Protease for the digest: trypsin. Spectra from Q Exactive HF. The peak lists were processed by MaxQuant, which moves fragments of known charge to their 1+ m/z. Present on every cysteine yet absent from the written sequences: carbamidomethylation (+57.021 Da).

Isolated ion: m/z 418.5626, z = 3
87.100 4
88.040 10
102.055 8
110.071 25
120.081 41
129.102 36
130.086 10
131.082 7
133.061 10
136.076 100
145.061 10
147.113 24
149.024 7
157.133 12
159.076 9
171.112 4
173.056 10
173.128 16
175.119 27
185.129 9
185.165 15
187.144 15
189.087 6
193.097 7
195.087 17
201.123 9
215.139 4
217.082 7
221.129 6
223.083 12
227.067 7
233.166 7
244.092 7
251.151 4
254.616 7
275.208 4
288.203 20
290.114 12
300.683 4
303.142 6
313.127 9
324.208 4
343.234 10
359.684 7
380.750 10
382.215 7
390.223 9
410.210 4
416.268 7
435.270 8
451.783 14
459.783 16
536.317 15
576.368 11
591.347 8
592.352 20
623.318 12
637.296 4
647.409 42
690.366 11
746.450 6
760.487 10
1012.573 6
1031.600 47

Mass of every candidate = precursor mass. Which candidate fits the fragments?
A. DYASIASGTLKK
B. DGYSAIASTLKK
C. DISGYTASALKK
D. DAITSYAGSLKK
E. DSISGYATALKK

DGYSAIASTLKK, choice B. Ion matches (b and y): 2 for A, 10 for B, 2 for C, 2 for D and 2 for E.

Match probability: 0.99
Annotation: {"a1": 88.040, "y1-H2O": 129.102, "y1-NH3": 130.086, "Imm-Y": 136.076, "a2": 145.061, "y1": 147.113, "b2": 173.056, "y2": 275.208, "y6^2+": 324.208, "TLK internal": 343.234, "y7^2+": 380.750, "y8^2+": 416.268, "y9^2+": 459.783, "y5": 576.368, "y6": 647.409, "y7": 760.487}